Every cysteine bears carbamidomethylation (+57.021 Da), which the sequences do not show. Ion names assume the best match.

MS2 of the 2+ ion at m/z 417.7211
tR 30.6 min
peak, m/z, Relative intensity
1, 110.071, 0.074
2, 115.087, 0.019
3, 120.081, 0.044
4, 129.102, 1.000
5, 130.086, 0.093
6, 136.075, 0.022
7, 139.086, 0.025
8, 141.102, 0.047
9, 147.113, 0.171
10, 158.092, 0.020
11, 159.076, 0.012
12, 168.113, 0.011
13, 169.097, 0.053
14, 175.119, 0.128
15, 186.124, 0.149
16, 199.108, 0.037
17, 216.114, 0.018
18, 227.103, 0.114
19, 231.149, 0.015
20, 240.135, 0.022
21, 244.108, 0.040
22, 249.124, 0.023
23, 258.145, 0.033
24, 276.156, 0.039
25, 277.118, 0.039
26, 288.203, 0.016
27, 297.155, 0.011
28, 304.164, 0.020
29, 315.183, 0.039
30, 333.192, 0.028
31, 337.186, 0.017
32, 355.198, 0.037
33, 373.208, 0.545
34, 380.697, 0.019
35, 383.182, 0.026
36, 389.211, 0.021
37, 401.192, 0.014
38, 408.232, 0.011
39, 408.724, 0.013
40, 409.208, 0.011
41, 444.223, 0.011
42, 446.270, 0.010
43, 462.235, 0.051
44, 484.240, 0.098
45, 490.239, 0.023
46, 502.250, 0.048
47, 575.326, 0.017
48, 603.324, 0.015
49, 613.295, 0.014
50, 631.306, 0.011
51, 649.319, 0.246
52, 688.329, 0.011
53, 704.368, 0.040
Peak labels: F immonium at 120.081, y1-H2O at 129.102, y1-NH3 at 130.086, y1 at 147.113, b2-H2O at 168.113, b2-NH3 at 169.097, b2 at 186.124, EP-CO internal at 199.108, EP internal at 227.103, FE-CO internal at 249.124, y2-H2O at 258.145, y2 at 276.156, FE internal at 277.118, b3-H2O at 315.183, b3 at 333.192, y3-H2O at 355.198, y3 at 373.208, y6-NH3(2+) at 380.697, y6(2+) at 389.211, parent-NH3(2+) at 409.208, b4-H2O at 444.223, b4 at 462.235, y4-H2O at 484.240, y4 at 502.250, y5-H2O at 631.306, y5 at 649.319, b6 at 688.329
Best hit: GKFEPEK, probability 0.99
Mods: none
Theoretical neutral mass: 833.4283 Da
Mass error: -0.8 ppm
Matched intensity: 81%
Bonds covered: 6 of 6
Termini: one end was not made by the enzyme

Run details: The proteins were cleaved with trypsin. Mass spectrometer: Orbitrap Exploris 480. Fragmentation method: HCD.